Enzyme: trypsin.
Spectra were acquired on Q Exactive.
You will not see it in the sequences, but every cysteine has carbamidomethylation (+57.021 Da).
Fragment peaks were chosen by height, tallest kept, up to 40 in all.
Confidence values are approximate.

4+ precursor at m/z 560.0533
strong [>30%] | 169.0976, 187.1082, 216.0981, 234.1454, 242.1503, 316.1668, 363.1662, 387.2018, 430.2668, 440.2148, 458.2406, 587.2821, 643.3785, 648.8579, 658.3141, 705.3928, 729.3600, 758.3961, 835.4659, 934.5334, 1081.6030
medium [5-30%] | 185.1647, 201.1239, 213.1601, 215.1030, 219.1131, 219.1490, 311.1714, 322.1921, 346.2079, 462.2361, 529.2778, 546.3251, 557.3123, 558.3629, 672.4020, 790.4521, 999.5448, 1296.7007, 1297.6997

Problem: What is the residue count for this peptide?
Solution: The peptide is 21 residues long.

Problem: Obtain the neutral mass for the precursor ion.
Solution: 2236.184 Da; that is (m/z − 1.00728) times 4.

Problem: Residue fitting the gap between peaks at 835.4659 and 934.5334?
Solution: They sit 99.0675 apart, and that matches valine (V) (residue mass 99.0684).

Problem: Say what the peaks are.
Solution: 169.10 PA internal, 185.16 VL-28 internal, 187.11 VS internal, 201.12 LS internal, 213.16 VL internal, 216.10 SQ internal, 219.11 AF internal, 234.15 y2, 242.15 AAV internal, 316.17 PAF internal, 363.17 SQF internal, 387.20 PAFA internal, 430.27 y4, 440.21 b5, 458.24 PAFAA internal, 462.24 SQFV internal, 557.31 PAFAAV internal, 558.36 y5, 587.28 b6, 648.86 y11^2, 658.31 b7, 672.40 y6, 705.39 y12^2, 729.36 b8, 790.45 y14^2, 835.47 y7, 934.53 y8, 1081.60 y9, 1296.70 y11, 1297.70 y11+i

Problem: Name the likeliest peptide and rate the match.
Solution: AAEPAFAAVLSQFVYNKPVSK (very high)

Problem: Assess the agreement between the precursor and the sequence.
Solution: The calculated m/z equals 560.0546; accordingly, the error equals -2.3 ppm.